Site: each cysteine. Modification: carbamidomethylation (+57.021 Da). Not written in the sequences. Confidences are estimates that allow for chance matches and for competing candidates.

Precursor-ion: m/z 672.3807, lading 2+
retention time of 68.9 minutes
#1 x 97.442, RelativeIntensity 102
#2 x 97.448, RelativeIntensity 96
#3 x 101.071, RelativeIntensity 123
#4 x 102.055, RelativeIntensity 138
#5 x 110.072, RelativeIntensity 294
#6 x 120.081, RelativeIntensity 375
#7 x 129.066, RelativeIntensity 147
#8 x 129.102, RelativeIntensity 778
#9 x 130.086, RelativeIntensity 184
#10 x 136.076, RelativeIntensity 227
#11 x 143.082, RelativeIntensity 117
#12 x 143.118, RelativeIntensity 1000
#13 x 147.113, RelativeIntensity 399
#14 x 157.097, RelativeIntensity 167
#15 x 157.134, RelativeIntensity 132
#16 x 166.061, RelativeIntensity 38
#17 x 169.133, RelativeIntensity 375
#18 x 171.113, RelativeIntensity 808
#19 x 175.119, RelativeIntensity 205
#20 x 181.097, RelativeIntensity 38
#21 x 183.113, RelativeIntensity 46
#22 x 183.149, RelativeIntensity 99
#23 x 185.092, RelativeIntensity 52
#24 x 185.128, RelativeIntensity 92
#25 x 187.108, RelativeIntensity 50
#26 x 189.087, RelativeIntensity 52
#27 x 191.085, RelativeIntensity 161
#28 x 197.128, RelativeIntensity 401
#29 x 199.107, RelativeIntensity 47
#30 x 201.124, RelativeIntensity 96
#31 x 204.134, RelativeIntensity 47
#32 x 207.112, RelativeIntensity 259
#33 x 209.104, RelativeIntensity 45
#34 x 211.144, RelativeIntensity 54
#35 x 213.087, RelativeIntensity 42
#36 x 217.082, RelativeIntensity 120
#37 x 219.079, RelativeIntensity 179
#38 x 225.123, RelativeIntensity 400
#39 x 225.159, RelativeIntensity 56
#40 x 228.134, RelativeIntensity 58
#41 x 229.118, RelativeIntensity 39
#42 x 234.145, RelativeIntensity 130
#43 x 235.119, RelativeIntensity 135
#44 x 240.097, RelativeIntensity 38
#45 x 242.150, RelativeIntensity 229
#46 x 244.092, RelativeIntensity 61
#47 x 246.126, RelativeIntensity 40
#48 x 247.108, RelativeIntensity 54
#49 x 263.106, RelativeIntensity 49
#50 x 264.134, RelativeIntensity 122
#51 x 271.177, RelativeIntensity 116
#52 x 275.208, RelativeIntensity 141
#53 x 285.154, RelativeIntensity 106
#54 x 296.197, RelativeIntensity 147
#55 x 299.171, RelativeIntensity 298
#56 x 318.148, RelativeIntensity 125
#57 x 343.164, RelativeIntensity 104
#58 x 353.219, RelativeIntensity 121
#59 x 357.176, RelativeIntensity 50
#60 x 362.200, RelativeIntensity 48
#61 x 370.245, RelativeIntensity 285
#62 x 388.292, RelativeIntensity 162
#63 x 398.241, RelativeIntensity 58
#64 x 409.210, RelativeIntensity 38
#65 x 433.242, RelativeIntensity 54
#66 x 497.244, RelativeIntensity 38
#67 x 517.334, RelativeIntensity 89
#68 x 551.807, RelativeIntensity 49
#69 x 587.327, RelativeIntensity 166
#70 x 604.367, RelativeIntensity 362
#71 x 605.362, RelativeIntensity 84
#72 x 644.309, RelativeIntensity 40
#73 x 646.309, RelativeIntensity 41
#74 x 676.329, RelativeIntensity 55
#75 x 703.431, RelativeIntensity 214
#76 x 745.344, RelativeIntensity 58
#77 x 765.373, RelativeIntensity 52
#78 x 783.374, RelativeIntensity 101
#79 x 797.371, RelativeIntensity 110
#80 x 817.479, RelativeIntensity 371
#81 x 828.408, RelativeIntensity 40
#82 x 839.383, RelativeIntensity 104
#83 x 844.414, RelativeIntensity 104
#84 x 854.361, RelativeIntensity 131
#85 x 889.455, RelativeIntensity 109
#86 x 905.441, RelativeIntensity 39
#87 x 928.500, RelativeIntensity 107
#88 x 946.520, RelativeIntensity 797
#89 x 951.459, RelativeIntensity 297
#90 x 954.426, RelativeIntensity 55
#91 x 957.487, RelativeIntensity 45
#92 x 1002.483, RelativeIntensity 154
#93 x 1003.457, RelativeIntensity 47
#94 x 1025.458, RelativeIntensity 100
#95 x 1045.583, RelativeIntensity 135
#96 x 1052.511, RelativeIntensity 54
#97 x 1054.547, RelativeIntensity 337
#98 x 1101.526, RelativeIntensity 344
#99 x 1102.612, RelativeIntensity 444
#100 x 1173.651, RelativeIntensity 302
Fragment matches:
mz,ion
147.113,y1 +K
275.208,y2 +K
388.292,y3 +L
517.334,y4 +E
604.367,y5 +S
703.431,y6 +V
817.479,y7 +N
946.520,y8 +E
1045.583,y9 +V
1102.612,y10 +G
551.807,y10(2+)
1173.651,y11 +A
587.327,y11(2+)
171.113,b2 +GL
242.150,b3 +A
299.171,b4 +G
398.241,b5 +V
129.102,y1-H2O
130.086,y1-NH3
143.118,a2
271.177,a4
370.245,a5
228.134,int AGV
343.164,int VEN
357.176,int AGVE
102.055,imm E
First choice: GLAGVENVSELKK, 0.99
Formula: C58H102N16O20; Calculated monoisotopic mass: 1342.7456 Da; Cleavages seen: 11 of 12; Species: Mus musculus; Neutral mass: 1342.747 Da

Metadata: Taxonomy: Mus musculus. Experimental condition: material: whole brain lysate immunoprecipitate; treatment: control IgG IP; extract: gel plug in-gel tryptic digest. Digest: trypsin. MS instrument: Q Exactive Plus | fragmentation: HCD.